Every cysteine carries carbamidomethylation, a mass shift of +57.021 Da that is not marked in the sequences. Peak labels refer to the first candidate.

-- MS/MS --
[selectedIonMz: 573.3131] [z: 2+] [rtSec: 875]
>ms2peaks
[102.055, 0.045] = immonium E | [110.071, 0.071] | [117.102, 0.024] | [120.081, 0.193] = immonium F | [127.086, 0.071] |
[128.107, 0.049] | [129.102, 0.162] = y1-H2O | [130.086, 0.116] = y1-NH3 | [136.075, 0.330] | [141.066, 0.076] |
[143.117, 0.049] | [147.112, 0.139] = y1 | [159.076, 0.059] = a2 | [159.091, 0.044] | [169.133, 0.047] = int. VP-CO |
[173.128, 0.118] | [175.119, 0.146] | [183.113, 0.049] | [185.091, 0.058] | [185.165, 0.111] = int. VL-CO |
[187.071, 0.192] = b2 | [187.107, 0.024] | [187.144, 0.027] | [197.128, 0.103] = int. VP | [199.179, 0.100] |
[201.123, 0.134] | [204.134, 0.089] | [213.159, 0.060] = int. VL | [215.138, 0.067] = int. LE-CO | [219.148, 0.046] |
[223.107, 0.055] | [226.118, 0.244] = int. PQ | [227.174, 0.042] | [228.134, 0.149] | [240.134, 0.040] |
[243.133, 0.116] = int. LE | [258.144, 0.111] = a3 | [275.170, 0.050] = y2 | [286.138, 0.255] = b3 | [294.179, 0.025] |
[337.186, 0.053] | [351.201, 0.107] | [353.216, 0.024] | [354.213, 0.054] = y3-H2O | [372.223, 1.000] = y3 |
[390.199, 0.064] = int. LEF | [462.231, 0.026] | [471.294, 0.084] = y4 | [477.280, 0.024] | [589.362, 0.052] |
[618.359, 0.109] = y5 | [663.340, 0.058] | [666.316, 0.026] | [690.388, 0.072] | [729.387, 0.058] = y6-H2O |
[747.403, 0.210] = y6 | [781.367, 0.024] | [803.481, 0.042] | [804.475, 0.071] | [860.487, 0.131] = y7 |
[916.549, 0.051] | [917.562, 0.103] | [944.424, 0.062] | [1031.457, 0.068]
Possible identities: {"ADVLEFVPQK": "99%"}
Monoisotopic mass: 1144.6128 Da
Error: -1.0 ppm
Cleavages seen: 8 of 9
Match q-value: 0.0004
From protein: Dihydrolipoyllysine-residue acetyltransferase component of pyruvate dehydrogenase complex, mitochondrial (pdhC, P36413)
Protein positions: 373-382
Neutral mass: 1144.612 Da
Residues whose order the peaks leave open: A1-D2

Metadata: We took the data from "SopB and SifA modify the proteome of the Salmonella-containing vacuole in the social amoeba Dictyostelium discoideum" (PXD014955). Organisms in this study: Dictyostelium discoideum and Salmonella enterica subsp. enterica serovar Typhimurium str. 14028S. Recorded for this sample: fraction: gel slice 3. The peptides come from proteins digested with trypsin. MS2 spectra: HCD, acquired on Q Exactive.